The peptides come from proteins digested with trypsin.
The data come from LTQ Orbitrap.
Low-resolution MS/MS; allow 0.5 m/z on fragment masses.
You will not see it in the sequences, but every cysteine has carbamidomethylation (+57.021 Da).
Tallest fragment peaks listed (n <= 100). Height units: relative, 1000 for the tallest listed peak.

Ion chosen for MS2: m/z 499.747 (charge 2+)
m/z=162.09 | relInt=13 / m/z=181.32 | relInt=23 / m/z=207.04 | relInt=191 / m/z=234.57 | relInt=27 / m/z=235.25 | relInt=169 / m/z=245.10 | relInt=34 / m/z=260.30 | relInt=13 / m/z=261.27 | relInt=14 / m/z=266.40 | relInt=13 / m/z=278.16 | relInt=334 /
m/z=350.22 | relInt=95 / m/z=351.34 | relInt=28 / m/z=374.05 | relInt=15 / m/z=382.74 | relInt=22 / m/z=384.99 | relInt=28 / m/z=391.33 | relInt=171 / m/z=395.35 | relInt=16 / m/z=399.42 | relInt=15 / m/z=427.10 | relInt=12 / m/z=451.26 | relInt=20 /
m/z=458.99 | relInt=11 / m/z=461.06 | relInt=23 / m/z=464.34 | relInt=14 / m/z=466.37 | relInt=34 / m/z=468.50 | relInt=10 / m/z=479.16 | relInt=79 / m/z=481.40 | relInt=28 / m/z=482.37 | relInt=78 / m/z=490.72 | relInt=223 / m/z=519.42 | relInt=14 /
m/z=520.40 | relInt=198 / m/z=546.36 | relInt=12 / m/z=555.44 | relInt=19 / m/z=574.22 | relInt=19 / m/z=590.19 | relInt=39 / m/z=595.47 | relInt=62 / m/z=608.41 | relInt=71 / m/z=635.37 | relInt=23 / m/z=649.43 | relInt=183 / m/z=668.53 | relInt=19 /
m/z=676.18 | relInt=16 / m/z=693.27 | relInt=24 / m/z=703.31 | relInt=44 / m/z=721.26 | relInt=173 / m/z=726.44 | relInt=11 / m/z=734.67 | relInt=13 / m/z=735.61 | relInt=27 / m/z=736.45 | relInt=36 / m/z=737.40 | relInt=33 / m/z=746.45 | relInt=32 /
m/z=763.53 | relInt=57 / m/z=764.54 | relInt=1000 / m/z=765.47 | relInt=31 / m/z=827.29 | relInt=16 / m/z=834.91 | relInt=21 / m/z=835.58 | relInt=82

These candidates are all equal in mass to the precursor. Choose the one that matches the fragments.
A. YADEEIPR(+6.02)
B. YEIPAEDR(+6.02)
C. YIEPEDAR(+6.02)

The peptide is YADEEIPR(+6.02) (A). Match counts for b and y ions: 14 for A, 4 for B and 2 for C.

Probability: 0.99
Identified fragments:
ion	m/z
y1	181.32
a2	207.04
b2	235.25
y2	278.16
b3	350.22
b3 13C	351.34
y6++	382.74
y3	391.33
a4	451.26
b4	479.16
precursor-H2O++	490.72
y4	520.40
b5-H2O	590.19
b5	608.41
y5	649.43
b6-H2O	703.31
b6	721.26
y6-H2O	746.45
y6	764.54
y6 13C	765.47
y7	835.58